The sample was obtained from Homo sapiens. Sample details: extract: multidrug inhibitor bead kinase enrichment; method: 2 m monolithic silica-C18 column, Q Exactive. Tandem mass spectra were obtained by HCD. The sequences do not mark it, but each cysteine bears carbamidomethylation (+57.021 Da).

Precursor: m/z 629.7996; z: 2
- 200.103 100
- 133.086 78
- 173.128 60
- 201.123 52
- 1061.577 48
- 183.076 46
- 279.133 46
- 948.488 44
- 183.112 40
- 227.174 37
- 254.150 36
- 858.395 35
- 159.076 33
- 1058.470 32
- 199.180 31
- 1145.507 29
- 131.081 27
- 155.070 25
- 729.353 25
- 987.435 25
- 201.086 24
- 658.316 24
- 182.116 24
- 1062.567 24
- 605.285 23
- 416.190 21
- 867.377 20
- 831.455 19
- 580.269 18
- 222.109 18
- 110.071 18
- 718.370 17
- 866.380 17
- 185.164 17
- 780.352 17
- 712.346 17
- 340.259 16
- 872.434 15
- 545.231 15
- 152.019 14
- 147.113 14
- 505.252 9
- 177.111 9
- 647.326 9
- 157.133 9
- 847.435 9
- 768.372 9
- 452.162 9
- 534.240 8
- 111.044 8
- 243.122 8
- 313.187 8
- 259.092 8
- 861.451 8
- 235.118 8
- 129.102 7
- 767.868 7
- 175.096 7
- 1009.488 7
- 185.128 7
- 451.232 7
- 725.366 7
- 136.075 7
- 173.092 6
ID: ISAEEALQ(deam)HPY
Certainty: 0.99
Alternative assignments: none
Mods: deamidation on Q8; Molecular formula: C56H83N13O20; Error: -2.4 ppm; Matched intensity: 33%; Backbone bonds with an ion: 9 of 10; Protein: Cyclin-dependent kinase 5 (CDK5, Q00535); Residues: 275-285; Taxon: Homo sapiens; Neutral mass: 1257.585 Da; Order not fixed by the main ion series: P10-Y11
Peak identities: 110.071 imm(H) | 136.075 imm(Y) | 173.128 a2 | 183.112 b2-H2O | 201.123 b2 | 254.150 b3-H2O | 279.133 y2 | 416.190 y3 | 545.231 y4 | 658.316 y5 | 729.353 y6 | 858.395 y7 | 987.435 y8 | 1058.470 y9 | 1145.507 y10